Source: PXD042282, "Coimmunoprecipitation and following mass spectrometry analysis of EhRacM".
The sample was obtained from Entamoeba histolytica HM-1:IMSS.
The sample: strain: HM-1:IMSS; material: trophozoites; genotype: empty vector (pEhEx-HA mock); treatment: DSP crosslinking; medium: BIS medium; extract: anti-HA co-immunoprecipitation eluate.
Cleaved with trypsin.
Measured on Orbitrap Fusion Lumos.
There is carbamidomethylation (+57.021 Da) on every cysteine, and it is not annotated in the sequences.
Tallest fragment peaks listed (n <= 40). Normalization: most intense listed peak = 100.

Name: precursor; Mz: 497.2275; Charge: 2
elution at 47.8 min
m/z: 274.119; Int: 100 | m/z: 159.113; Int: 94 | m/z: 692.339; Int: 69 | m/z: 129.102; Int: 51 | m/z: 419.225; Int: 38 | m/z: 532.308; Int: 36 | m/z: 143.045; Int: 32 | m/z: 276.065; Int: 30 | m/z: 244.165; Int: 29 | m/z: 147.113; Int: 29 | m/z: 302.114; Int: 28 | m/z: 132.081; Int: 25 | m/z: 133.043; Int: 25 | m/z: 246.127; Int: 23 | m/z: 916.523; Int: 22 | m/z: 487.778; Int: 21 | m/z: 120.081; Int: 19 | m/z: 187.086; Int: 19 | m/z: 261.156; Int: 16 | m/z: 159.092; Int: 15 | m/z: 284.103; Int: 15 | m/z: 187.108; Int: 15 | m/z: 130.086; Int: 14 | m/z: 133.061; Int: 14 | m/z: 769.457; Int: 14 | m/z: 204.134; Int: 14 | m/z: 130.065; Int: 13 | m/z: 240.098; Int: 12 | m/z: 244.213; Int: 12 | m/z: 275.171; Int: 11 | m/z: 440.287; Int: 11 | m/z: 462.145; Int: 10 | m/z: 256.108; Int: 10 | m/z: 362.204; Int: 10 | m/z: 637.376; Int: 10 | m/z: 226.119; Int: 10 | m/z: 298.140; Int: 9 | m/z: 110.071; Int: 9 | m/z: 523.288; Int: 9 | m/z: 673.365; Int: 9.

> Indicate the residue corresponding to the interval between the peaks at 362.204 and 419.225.
Spacing 57.021 -> glycine (G), residue mass 57.021.

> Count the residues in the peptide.
8 residues in total.

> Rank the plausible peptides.
DWCLGTNK
Conf.: very high, 99%

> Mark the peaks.
147.113 (y1), 261.156 (y2), 362.204 (y3), 419.225 (y4), 532.308 (y5), 692.339 (y6), 302.114 (b2), 462.145 (b3), 129.102 (y1-H2O), 130.086 (y1-NH3), 284.103 (b2-H2O), 274.119 (a2), 133.043 (immonium C(cam)), 159.092 (immonium W)

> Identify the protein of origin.
Malate dehydrogenase (EHI_030810, A0A8U0WPY4), residues 271 to 278 (shared; other genes: 1).